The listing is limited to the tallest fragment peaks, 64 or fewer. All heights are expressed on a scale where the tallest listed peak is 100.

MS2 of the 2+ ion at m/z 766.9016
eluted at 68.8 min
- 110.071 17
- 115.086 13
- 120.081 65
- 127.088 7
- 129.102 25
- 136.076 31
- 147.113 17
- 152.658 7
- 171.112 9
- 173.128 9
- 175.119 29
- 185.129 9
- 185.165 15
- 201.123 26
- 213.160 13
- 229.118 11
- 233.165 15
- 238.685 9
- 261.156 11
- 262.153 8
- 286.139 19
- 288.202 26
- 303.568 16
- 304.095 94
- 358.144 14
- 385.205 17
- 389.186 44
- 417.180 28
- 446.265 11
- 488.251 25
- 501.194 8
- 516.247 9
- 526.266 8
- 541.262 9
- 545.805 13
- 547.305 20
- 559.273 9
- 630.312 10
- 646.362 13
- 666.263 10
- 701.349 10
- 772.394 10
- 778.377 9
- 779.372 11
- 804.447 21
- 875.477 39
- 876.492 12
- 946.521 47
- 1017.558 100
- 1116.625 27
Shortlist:
- MGDLVAAASAVTEAVK, probability 99%
Mods: none | Calculated mass: 1531.7916 Da | Mass error: -1.9 ppm | Intensity explained: 52% | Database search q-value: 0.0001 | Source protein: Trans-L-3-hydroxyproline dehydratase (L3HYPDH, Q3SX04) | Residues: 209-224 | Observed mass: 1531.789 Da | Order taken from the database: M1-D3, S9-V11, E13-V15
Identified fragments:
* 147.113 = y1
* 446.265 = y4
* 547.305 = y5
* 804.447 = y8
* 875.477 = y9
* 946.521 = y10
* 1017.558 = y11
* 1116.625 = y12
* 304.095 = b3
* 417.180 = b4
* 516.247 = b5
* 129.102 = y1-18
* 389.186 = a4
* 488.251 = a5
* 286.139 = int(GDL)
* 385.205 = int(GDLV)

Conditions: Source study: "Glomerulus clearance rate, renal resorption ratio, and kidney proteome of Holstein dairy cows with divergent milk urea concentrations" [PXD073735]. In terms of species, the sample is from Bos taurus. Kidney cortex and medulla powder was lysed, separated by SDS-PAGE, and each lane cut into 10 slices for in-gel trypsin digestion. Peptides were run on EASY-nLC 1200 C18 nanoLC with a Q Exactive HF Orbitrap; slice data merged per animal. Experimental condition: strain: German Holstein; material: kidney cortex and medulla; medium: total mixed ration, 15% crude protein. Enzyme: trypsin. Measurements were performed with Q Exactive HF as the instrument.